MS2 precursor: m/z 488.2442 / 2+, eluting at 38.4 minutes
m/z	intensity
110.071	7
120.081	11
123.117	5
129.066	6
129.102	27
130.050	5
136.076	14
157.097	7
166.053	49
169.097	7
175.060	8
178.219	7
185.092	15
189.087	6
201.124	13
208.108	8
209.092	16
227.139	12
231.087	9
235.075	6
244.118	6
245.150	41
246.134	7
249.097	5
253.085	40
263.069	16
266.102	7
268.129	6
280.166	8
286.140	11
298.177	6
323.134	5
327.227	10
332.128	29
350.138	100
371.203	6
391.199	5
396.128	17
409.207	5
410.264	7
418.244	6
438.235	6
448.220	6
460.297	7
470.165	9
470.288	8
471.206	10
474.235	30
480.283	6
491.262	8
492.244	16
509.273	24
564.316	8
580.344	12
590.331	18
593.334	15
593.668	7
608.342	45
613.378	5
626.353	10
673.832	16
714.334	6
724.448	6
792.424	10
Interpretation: QPVTTVPSM[Oxidation] (confidence 0.90)
PTMs: oxidation on M9; Mass error: -0.4 ppm; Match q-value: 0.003; Protein: UV radiation resistance-associated gene protein (UVRAG, Q9P2Y5); Protein's organism: Homo sapiens; Observed mass: 974.474 Da; Order not shown by the fragments: Q1-V6
Identified fragments: {"y1": 166.053, "y2-CH4SO": 189.087, "b2-H2O": 208.108, "b2-NH3": 209.092, "y2-H2O": 235.075, "y2": 253.085, "PVT-H2O internal": 280.166, "y3-CH4SO": 286.140, "PVT internal": 298.177, "y3-H2O": 332.128, "y3": 350.138, "b4-NH3": 409.207, "b5-H2O": 509.273, "b6-H2O": 608.342, "b6": 626.353, "b8-H2O": 792.424}

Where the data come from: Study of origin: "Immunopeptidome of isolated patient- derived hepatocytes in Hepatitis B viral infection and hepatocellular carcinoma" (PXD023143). Sample source (organism): Homo sapiens. Sample details: extract: HLA-I bound peptides (immunoprecipitation). No protease was used to prepare these peptides. Note that the data were acquired on Orbitrap Fusion Lumos with HCD fragmentation.